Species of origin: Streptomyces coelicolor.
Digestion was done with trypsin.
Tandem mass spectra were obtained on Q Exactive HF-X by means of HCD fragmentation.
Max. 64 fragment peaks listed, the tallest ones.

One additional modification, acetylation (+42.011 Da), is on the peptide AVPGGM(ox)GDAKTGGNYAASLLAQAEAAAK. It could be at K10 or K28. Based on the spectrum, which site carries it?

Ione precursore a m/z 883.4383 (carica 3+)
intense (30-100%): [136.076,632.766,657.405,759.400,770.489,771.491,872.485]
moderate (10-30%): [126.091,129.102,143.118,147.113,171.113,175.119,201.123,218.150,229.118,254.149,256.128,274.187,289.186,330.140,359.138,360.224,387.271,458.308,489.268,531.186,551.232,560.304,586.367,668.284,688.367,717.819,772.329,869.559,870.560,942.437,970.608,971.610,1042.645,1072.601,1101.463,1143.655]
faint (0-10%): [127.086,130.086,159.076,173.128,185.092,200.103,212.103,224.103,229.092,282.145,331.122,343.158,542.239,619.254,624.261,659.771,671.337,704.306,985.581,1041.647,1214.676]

It is K10, and not K28, that fits y7 at 688.367, y8 at 759.400 and y9 at 872.485. The site of modification is K10; the peptide is AVPGGM(ox)GDAK(ac)TGGNYAASLLAQAEAAAK.

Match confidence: 95%
Annotated peaks:
759.400: y8
136.076: imm Y
872.485: y9
201.123: y2-NH3
772.329: b9
688.367: y7
360.224: y4
560.304: y6
143.118: a2
1072.601: y11
218.150: y2
531.186: int PGGM(ox)GD
489.268: y5
289.186: y3
717.819: b15²⁺
147.113: y1
942.437: b10
171.113: b2
126.091: imm K(ac)-NH3
330.140: int TGGN
129.102: y1-H2O
254.149: int VPG
359.138: int PGGM(ox)
671.337: y7-NH3
542.239: b12-NH3²⁺
200.103: int AQ
1214.676: y13
229.092: int GGN
212.103: int PGG
159.076: int TG
130.086: y1-NH3